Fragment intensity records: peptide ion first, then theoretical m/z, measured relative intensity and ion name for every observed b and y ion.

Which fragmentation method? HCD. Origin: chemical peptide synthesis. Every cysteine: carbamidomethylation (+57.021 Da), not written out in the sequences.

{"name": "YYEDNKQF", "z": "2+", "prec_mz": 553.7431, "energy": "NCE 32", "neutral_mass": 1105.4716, "msms": [[166.086, 72, "y(1)"], [294.145, 14, "y(2)"], [327.134, 75, "b(2)"], [422.240, 37, "y(3)"], [536.283, 69, "y(4)"], [651.310, 48, "y(5)"], [780.352, 100, "y(6)"], [941.400, 18, "b(7)"], [943.416, 55, "y(7)"]]}

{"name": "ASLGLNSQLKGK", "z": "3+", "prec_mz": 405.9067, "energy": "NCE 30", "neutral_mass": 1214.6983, "msms": [[147.113, 14, "y(1)"], [159.076, 39, "b(2)"], [204.134, 50, "y(2)"], [329.182, 6, "b(4)"], [330.706, 4, "y(6)++"], [332.229, 33, "y(3)"], [387.727, 40, "y(7)++"], [444.269, 27, "y(8)++"], [445.313, 28, "y(4)"], [472.780, 100, "y(9)++"], [529.322, 24, "y(10)++"], [572.838, 9, "y(11)++"], [573.372, 18, "y(5)"], [660.404, 63, "y(6)"], [774.447, 91, "y(7)"], [887.531, 9, "y(8)"], [944.552, 41, "y(9)"]]}

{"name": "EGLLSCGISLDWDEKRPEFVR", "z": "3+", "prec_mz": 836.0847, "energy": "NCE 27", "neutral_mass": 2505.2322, "msms": [[175.119, 3, "y(1)"], [187.071, 16, "b(2)"], [300.155, 39, "b(3)"], [413.239, 6, "b(4)"], [421.256, 3, "y(3)"], [466.277, 3, "y(7)++"], [500.271, 3, "b(5)"], [530.799, 6, "y(8)++"], [588.312, 2, "y(9)++"], [647.351, 3, "y(5)"], [660.302, 1, "b(6)"], [681.352, 18, "y(10)++"], [717.324, 2, "b(7)"], [738.865, 9, "y(11)++"], [795.407, 10, "y(12)++"], [830.408, 45, "b(8)"], [838.923, 53, "y(13)++"], [895.465, 10, "y(14)++"], [923.976, 45, "y(15)++"], [1003.991, 51, "y(16)++"], [1047.507, 100, "y(17)++"], [1060.590, 2, "y(8)"], [1104.049, 24, "y(18)++"]]}

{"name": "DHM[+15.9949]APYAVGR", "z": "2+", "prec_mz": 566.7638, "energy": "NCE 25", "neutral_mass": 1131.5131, "msms": [[175.119, 4, "y(1)"], [232.140, 17, "y(2)"], [253.093, 33, "b(2)"], [331.209, 5, "y(3)"], [400.129, 39, "b(3)"], [402.246, 7, "y(4)"], [440.721, 4, "y(8)++"], [471.166, 45, "b(4)"], [509.250, 75, "y(9)++"], [565.309, 7, "y(5)"], [662.362, 100, "y(6)"], [731.282, 5, "b(6)"], [733.399, 77, "y(7)"], [802.319, 3, "b(7)"], [880.435, 96, "y(8)"], [901.387, 9, "b(8)"], [958.409, 3, "b(9)"]]}

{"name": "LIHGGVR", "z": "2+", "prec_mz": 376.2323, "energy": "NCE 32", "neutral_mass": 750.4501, "msms": [[175.119, 19, "y(1)"], [263.148, 100, "y(5)++"], [319.690, 9, "y(6)++"], [331.209, 3, "y(3)"], [364.234, 3, "b(3)"], [388.230, 69, "y(4)"], [525.289, 52, "y(5)"], [638.373, 3, "y(6)"]]}

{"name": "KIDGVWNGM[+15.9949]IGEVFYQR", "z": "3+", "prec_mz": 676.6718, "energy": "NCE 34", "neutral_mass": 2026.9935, "msms": [[175.119, 24, "y(1)"], [242.186, 3, "b(2)"], [303.178, 12, "y(2)"], [307.158, 2, "y(4)++"], [357.213, 7, "b(3)"], [407.216, 4, "b(7)++"], [414.235, 2, "b(4)"], [435.727, 13, "b(8)++"], [466.241, 27, "y(3)"], [509.245, 4, "b(9)++"], [513.303, 21, "b(5)"], [594.298, 2, "b(11)++"], [613.309, 64, "y(4)"], [699.382, 10, "b(6)"], [712.378, 45, "y(5)"], [813.425, 5, "b(7)"], [841.420, 25, "y(6)"], [870.447, 25, "b(8)"], [898.442, 100, "y(7)"], [1011.526, 29, "y(8)"], [1017.482, 16, "b(9)"], [1130.566, 2, "b(10)"], [1215.583, 2, "y(10)"], [1316.630, 3, "b(12)"]]}

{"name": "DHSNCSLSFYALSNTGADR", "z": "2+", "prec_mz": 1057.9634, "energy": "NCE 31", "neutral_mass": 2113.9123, "msms": [[175.119, 24, "y(1)"], [253.093, 100, "b(2)"], [340.125, 29, "b(3)"], [418.204, 10, "y(4)"], [454.168, 11, "b(4)"], [519.252, 10, "y(5)"], [614.199, 16, "b(5)"], [633.295, 12, "y(6)"], [701.231, 10, "b(6)"], [720.327, 34, "y(7)"], [814.315, 14, "b(7)"], [833.411, 19, "y(8)"], [901.347, 9, "b(8)"], [904.448, 29, "y(9)"], [1000.450, 6, "y(18)++"], [1048.415, 4, "b(9)"], [1067.512, 32, "y(10)"], [1211.479, 4, "b(10)"], [1214.580, 16, "y(11)"], [1282.516, 9, "b(11)"], [1301.612, 37, "y(12)"], [1501.728, 4, "y(14)"]]}